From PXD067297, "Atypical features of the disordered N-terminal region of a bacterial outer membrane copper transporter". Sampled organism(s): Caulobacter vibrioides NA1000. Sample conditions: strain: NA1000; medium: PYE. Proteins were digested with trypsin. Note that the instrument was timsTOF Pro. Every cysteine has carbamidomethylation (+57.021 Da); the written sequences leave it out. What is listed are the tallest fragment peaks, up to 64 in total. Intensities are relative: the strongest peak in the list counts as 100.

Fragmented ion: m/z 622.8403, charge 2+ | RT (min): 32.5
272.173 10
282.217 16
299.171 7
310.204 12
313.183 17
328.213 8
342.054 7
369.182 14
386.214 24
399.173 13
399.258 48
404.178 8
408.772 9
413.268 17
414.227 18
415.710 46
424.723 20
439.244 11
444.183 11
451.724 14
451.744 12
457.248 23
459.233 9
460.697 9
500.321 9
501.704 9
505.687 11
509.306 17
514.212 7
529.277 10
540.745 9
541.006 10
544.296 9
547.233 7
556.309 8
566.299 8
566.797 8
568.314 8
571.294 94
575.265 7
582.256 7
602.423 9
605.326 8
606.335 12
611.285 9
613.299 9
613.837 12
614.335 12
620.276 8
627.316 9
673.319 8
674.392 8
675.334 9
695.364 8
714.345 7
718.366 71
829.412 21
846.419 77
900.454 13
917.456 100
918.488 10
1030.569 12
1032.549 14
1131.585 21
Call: LTLAQFNANPR (confidence 99%)
Modifications: none | Mass error: -1.0 ppm | Matched intensity: 51% | Bond coverage: 8 of 10 | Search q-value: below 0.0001 | Taxon: Caulobacter vibrioides | Measured neutral mass: 1243.666 Da | Order taken from the database: T2-L3, P10-R11
Interpreted peaks: y2 = 272.173 | y3-17 = 369.182 | y3 = 386.214 | b4 = 399.258 | y4 = 457.248 | y8(2+) = 459.233 | b5-18 = 509.306 | y10(2+) = 566.299 | y10(2+) M+1 = 566.797 | y5 = 571.294 | parent-18(2+) = 613.837 | parent-17(2+) = 614.335 | b6 = 674.392 | y6 = 718.366 | y7 = 846.419 | y8 = 917.456 | y10 = 1131.585